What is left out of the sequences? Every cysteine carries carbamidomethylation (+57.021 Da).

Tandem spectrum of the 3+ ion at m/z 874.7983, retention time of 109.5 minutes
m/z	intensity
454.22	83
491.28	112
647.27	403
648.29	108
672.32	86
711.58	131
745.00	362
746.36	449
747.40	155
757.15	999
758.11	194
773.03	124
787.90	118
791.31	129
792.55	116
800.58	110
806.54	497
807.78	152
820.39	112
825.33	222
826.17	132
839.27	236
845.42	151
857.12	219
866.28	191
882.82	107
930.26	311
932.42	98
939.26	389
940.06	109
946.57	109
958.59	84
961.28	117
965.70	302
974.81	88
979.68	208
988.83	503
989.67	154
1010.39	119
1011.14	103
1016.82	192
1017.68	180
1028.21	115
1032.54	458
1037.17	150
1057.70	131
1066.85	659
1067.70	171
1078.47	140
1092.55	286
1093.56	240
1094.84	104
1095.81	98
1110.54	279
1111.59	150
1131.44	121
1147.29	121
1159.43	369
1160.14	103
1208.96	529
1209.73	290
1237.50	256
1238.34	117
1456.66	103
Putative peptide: IAPVAEEEATVPNNKITVVGVGQVGM 0.99
PTMs: none
Chemical formula: C114H192N30O38S
Calculated mass: 2621.3735 Da
Share of listed intensity explained: 56%
Bond coverage: 11 of 25
Protein match: L-lactate dehydrogenase B chain (LDHB, P07195)
Position in protein: 9-34
Taxon: Homo sapiens
Cleavage: one end was not made by the enzyme
Residues the ladder does not order: I1-A9, P12-I16, G20-V21, G22-Q23
Peak assignments:
mz,ion
757.15,y15^2
1066.85,b21^2
1208.96,b24^2
988.83,b19^2
806.54,y16^2
746.36,y8
647.27,y7
939.26,b18^2
1159.43,b23^2
930.26,b18-18^2
1092.55,b11-18
1110.54,b11
1237.50,b25^2
1093.56,b11-18 M+1
839.27,b8 or b16^2
857.12,y17^2
979.68,b19-18^2
747.40,y8 M+1
845.42,y9
1111.59,b11 M+1
1057.70,b21-18^2
491.28,y5
946.57,y10
648.29,y7 M+1

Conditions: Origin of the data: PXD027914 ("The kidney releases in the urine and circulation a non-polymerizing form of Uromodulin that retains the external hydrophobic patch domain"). This sample is of Homo sapiens origin. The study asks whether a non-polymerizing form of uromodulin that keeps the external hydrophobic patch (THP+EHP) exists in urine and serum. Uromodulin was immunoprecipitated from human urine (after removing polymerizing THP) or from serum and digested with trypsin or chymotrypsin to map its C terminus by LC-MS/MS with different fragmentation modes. The proteins underwent chymotrypsin digestion. The fragmentation method was CID. Fragment tolerance: 0.5 m/z.